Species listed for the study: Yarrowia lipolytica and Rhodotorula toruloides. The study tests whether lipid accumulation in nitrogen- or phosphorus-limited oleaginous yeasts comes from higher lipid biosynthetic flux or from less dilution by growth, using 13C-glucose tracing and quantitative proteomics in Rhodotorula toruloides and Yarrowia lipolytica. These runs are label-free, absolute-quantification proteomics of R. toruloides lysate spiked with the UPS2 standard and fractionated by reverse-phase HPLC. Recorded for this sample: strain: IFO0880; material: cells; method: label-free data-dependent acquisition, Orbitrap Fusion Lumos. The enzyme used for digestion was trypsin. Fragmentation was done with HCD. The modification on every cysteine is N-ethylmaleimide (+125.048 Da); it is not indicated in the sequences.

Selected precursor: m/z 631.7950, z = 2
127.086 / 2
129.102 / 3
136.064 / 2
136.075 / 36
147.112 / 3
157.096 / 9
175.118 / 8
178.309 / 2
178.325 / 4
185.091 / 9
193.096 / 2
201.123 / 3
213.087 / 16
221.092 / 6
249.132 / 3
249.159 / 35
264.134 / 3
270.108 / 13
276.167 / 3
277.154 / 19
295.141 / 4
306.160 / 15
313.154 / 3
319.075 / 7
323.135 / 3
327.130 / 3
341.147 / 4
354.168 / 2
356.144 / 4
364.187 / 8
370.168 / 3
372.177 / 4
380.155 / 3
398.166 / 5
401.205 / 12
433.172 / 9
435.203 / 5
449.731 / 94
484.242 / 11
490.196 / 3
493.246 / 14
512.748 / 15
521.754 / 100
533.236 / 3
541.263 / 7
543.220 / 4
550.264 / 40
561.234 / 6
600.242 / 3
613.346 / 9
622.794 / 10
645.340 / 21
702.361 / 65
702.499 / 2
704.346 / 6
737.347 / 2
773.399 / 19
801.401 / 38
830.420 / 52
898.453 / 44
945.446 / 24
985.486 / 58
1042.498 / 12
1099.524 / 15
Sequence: YGPDGAGPLEMR, very high
Elemental formula: C54H83N15O18S
Precursor mass error: -0.5 ppm
Intensity explained: 56%
Bonds covered: 10 of 11
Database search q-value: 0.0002
Organism: Rhodotorula toruloides
Observed mass: 1261.575 Da
Order not fixed by the main ion series: P8-L9
Peak annotations: 136.075 = imm. Y | 175.118 = y1 | 185.091 = int PD-CO | 193.096 = a2 | 213.087 = int PD | 221.092 = b2 | 270.108 = int GPD | 306.160 = y2 | 327.130 = int GPDG | 341.147 = int PDGA | 398.166 = int PDGAG | 433.172 = b4 | 435.203 = y3 | 490.196 = b5 | 512.748 = y10-H2O++ | 521.754 = y10++ | 533.236 = a6 | 541.263 = y11-H2O++ | 543.220 = b6-H2O | 550.264 = y11++ | 561.234 = b6 | 600.242 = b7-H2O | 622.794 = precursor-H2O++ | 645.340 = y5 | 702.361 = y6 | 773.399 = y7 | 830.420 = y8 | 945.446 = y9 | 1042.498 = y10 | 1099.524 = y11
Likely interfering peptide: YLSPPNQWTR, 2+, precursor 631.32. Ions: 276.167 = y2 | 277.154 = b2 | 364.187 = b3 | 704.346 = y5 | 801.401 = y6 | 898.453 = y7 | 985.486 = y8